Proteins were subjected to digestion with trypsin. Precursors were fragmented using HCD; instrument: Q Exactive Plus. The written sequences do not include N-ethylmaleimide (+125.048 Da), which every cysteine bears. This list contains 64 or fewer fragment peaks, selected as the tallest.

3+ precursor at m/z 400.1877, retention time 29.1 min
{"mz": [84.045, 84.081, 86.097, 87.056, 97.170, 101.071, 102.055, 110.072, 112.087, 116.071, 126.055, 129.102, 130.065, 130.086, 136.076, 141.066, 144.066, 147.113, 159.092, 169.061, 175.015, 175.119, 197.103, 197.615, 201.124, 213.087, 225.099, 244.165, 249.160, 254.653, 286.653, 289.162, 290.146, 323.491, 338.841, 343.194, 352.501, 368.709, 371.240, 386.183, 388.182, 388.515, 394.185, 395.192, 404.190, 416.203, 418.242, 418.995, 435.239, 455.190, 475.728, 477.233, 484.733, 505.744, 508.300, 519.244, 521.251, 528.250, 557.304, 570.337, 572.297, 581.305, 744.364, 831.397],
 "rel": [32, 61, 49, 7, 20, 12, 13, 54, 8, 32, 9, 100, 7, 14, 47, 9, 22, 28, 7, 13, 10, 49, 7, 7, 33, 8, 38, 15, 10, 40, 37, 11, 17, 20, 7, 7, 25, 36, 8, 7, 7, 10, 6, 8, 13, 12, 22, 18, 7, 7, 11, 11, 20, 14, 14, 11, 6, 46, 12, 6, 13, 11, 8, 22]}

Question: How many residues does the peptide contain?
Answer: 9 residues long.

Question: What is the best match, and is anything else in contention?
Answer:
  [Acetyl]-TSHSYYKDR (confidence 0.99)

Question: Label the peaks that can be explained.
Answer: immonium K-NH3 at 84.08; immonium H at 110.07; immonium R-NH3 at 112.09; a1 at 116.07; immonium Y at 136.08; b1 at 144.07; y1 at 175.12; b2-H2O at 213.09; y2 at 290.15; y7 3+ at 323.49; y8 3+ at 352.50; parent-H2O 3+ at 394.19; y6 2+ at 416.20; y3 at 418.24; b4 at 455.19; y7-H2O 2+ at 475.73; y7 2+ at 484.73; y8-H2O 2+ at 519.24; y8 2+ at 528.25; y4 at 581.31; y5 at 744.36; y6 at 831.40